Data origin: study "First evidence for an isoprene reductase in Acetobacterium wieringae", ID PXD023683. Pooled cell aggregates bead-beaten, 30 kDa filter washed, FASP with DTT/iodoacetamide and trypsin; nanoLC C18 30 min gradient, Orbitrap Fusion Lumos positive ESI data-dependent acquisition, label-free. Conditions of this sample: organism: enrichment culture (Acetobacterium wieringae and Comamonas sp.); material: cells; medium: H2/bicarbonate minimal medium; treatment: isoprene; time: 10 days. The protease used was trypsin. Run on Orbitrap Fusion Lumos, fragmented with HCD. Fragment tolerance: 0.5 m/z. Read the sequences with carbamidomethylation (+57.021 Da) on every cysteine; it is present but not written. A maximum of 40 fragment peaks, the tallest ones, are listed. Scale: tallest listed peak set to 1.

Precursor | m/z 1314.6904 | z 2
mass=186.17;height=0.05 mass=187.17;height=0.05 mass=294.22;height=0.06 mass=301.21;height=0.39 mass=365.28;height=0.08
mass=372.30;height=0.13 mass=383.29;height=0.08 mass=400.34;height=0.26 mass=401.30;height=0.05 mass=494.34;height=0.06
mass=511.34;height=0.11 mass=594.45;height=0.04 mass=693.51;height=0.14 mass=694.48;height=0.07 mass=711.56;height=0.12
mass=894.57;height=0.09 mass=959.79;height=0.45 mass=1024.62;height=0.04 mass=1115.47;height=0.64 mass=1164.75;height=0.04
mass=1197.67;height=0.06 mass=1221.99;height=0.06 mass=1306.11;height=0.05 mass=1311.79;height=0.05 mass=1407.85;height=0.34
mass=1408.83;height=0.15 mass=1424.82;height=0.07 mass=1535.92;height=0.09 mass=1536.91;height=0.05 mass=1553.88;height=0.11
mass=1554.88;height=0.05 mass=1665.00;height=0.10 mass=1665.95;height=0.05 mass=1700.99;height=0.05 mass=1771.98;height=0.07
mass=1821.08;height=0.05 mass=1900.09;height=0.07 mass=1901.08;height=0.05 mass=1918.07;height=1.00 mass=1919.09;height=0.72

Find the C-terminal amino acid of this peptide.
Lysine [K].

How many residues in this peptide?
It contains 25 residues.

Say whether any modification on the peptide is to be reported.
No modification to report.

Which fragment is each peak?
187.17 b2; 301.21 b3; 365.28 y3; 372.30 a4; 383.29 b4-NH3; 400.34 b4; 401.30 b4 M+1; 494.34 y4; 693.51 b7-H2O; 711.56 b7; 894.57 y8; 959.79 y18++; 1115.47 y21++; 1164.75 y22++; 1197.67 y11; 1407.85 y13; 1408.83 y13 M+1; 1535.92 y14; 1536.91 y14 M+1; 1665.00 y15; 1665.95 y15 M+1; 1821.08 y17; 1900.09 y18-H2O; 1918.07 y18; 1919.09 y18 M+1

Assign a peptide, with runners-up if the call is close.
SVNVPTIPGVEKPITSDSEALEFAK
Confidence in the match: very strong, 99%
Close rivals: n/a

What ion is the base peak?
You are looking at y18 at m/z 1918.07, which corresponds to the last 18 residues (PGVEKPITSDSEALEFAK), charge 1+.

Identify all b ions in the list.
b2, b3, b4 and b7.

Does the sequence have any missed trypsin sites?
No site was missed.

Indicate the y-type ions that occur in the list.
y3, y4, y8, y11, y13, y14, y15, y17, y18, y21 and y22.